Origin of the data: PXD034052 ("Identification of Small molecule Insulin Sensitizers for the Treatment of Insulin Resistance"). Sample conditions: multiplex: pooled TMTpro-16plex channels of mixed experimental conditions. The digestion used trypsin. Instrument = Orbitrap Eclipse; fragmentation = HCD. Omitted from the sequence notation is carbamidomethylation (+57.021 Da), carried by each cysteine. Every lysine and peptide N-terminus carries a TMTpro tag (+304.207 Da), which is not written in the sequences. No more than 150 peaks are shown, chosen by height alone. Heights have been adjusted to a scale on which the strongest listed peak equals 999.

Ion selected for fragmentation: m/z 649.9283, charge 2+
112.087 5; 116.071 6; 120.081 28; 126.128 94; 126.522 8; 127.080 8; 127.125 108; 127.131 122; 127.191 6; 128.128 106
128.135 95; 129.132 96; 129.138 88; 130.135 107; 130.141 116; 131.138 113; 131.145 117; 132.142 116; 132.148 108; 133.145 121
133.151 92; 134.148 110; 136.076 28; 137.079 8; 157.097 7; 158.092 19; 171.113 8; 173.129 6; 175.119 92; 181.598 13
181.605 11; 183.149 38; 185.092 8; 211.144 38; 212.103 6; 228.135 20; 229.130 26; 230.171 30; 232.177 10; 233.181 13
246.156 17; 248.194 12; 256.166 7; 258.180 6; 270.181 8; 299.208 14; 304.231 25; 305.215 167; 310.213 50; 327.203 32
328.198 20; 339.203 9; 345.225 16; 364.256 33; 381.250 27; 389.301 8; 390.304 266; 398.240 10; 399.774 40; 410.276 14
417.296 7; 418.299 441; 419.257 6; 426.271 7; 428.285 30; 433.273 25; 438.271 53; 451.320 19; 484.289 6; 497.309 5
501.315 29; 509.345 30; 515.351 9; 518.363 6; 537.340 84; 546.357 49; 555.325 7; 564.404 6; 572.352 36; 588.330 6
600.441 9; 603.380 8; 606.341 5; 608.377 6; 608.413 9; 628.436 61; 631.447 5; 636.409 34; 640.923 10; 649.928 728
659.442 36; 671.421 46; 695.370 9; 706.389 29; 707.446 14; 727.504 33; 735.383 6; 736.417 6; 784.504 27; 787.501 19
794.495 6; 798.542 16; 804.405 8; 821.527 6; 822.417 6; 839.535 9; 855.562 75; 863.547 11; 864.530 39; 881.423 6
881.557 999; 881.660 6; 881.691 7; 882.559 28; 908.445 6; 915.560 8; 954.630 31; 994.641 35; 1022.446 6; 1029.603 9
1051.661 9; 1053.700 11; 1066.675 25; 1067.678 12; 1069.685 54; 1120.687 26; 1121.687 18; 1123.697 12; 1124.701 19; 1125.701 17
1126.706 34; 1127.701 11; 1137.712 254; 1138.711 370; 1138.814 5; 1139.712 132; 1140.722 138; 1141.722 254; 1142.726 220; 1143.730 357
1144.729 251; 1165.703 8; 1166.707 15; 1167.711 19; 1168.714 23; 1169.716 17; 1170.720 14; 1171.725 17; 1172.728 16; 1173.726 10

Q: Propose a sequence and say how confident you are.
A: {"IPIVAGVVAR": "99%"}

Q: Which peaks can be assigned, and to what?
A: 881.557: y9+, 649.928: prec++, 418.299: b1+, 390.304: a1+, 305.215: tag ion, 127.131: reporter, 133.145: reporter, 131.145: reporter, 130.141: reporter, 132.142: reporter, 131.138: reporter, 134.148: reporter, 127.125: reporter, 132.148: reporter, 130.135: reporter, 128.128: reporter, 129.132: reporter, 128.135: reporter, 126.128: reporter, 133.151: reporter, 175.119: y1+, 129.138: reporter, 537.340: internal-PIVAGV, 855.562: b6+, 628.436: b3+, 438.271: internal-PIVAG, 310.213: internal-PIV, 671.421: y7+, 864.530: y9-NH3+, 183.149: internal-PI-CO, 211.144: internal-PI, 572.352: y6+, 727.504: b4+, 327.203: internal-VAGV, 954.630: b7+, 501.315: y5+, 882.559: y9+ isotope, 784.504: y8+, 381.250: internal-PIVA, 229.130: y2-NH3+, 328.198: y3-NH3+, 228.135: internal-VAG, 158.092: y1-NH3+, 246.156: y2+, 798.542: b5+, 345.225: y3+, 1053.700: b8+, 640.923: prec-H2O++, 600.441: a3+, 515.351: b2+, 270.181: internal-VVA, 171.113: internal-VA, 157.097: internal-GV, 256.166: internal-GVV, 555.325: y6-NH3+, 484.289: y5-NH3+, 112.087: imm(R-NH3)

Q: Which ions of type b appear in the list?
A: b1, b2, b3, b4, b5, b6, b7 and b8.

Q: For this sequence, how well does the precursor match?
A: We calculate m/z 649.9276, so the error is +1.1 ppm.

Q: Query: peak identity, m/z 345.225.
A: The peak at m/z 345.225 belongs to y3+, i.e. the last 3 residues (VAR), charge 1+.

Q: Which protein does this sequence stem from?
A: Mitochondrial glutathione transporter SLC25A40 (Slc25a40, Q8BGP6), residues 144 to 153.